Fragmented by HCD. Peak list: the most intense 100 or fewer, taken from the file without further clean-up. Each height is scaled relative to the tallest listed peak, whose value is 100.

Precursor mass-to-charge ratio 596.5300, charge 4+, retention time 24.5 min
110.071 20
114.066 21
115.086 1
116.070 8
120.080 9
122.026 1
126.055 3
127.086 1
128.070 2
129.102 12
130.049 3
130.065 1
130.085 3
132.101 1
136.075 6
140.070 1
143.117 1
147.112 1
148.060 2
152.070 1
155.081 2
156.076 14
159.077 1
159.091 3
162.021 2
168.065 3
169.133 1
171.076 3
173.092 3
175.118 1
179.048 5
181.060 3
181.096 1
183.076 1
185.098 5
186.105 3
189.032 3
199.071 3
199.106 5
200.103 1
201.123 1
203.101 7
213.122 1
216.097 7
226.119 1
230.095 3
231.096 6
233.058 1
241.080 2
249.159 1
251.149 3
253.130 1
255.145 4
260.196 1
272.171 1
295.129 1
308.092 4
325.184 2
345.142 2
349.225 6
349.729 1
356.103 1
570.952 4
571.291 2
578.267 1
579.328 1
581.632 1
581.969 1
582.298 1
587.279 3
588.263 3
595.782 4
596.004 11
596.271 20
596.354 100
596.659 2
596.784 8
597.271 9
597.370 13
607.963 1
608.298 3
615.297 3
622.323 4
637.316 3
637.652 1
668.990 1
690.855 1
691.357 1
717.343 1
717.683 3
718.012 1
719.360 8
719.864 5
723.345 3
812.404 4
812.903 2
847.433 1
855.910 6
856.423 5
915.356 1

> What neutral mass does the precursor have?
It is 2382.091 Da, since (m/z − 1.00728) × 4 gives that value.

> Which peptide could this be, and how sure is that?
SQEEAQSWGHSSEQDGLRVPR, secure

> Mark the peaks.
175.118 y1, 272.171 y2, 349.225 y6^2+, 622.323 y11^2+, 690.855 y12^2+, 719.360 y13^2+, 812.404 y14^2+, 855.910 y15^2+, 570.952 y15^3+, 637.316 y17^3+, 723.345 y19^3+, 216.097 b2, 345.142 b3, 255.145 y2-17, 199.071 b2-17, 110.071 imm(H), 159.091 imm(W), 349.729 y6^2+ 13C, 571.291 y15^3+ 13C, 637.652 y17^3+ 13C, 691.357 y12^2+ 13C, 719.864 y13^2+ 13C, 812.903 y14^2+ 13C